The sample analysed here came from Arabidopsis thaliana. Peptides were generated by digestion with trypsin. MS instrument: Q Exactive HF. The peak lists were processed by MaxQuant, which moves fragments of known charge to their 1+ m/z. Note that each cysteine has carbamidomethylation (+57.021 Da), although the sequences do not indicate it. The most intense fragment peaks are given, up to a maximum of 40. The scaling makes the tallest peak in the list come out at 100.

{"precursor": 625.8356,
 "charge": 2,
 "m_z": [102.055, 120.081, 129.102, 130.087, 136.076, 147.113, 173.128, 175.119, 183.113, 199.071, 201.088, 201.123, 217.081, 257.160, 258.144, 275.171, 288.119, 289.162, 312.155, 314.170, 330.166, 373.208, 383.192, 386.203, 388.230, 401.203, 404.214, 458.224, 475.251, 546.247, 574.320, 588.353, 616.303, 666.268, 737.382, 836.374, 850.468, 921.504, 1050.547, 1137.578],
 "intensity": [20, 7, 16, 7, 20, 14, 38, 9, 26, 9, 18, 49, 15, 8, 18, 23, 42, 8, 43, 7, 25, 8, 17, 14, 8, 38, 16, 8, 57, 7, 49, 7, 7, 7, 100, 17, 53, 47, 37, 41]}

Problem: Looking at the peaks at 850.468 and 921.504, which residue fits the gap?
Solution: Gap of 71.036 observed, consistent with residue mass 71.037 for alanine (A).

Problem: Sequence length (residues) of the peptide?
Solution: 11 amino acid residues.

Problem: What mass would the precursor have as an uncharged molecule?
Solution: From (m/z − 1.00728) × 2 we get 1249.657 Da.

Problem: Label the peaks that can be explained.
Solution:
mz,ion
147.11,y1
275.17,y2
404.21,y3
475.25,y4
574.32,y5
737.38,y6
850.47,y7
921.50,y8
1050.55,y9
1137.58,y10
201.12,b2
330.17,b3
401.20,b4
129.10,y1-H2O
130.09,y1-NH3
257.16,y2-H2O
258.14,y2-NH3
386.20,y3-H2O
458.22,y4-NH3
183.11,b2-H2O
312.16,b3-H2O
383.19,b4-H2O
173.13,a2
373.21,a4
199.07,int SE-H2O
201.09,int EA
217.08,int SE
288.12,int SEA
314.17,int EAL
102.06,imm(E)
136.08,imm(Y)

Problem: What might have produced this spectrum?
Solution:
#1 LSEALYVAEQK, 99%